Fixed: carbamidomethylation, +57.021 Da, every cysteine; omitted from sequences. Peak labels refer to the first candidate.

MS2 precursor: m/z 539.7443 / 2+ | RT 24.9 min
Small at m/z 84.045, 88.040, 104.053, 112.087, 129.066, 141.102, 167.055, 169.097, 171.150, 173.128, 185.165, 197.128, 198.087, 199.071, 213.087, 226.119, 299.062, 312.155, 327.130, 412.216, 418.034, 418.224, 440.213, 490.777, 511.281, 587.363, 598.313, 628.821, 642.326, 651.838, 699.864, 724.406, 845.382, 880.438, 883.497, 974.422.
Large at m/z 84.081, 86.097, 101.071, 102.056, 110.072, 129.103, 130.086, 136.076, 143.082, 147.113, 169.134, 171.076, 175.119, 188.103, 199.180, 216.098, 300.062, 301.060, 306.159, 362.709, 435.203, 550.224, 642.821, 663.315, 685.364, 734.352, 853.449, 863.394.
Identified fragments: 86.097 Imm-L/I, 734.352 y6, 175.119 y1, 863.394 y7, 216.098 b2, 188.103 a2, 663.315 y5, 306.159 y2, 435.203 y3, 102.056 Imm-E, 198.087 b2-18, 845.382 y7-18, 84.045 Imm-E-18, 88.040 Imm-D, 104.053 Imm-M, 112.087 Imm-R-17, 327.130 b3-18, 199.071 b2-17
Candidate peptides:
1. NTEAIDEMR (99%)
PTMs: none | Elemental formula: C42H71N13O18S | Precursor error: -1.9 ppm | Backbone bonds with an ion: 6 of 8 | Organism: Frankia alni | Neutral mass: 1077.474 Da

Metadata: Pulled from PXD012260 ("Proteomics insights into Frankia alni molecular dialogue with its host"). The origin of the sample is Frankia alni ACN14a. Sample details: strain: ACN14a. Digested with trypsin. The measurements were made on Q Exactive.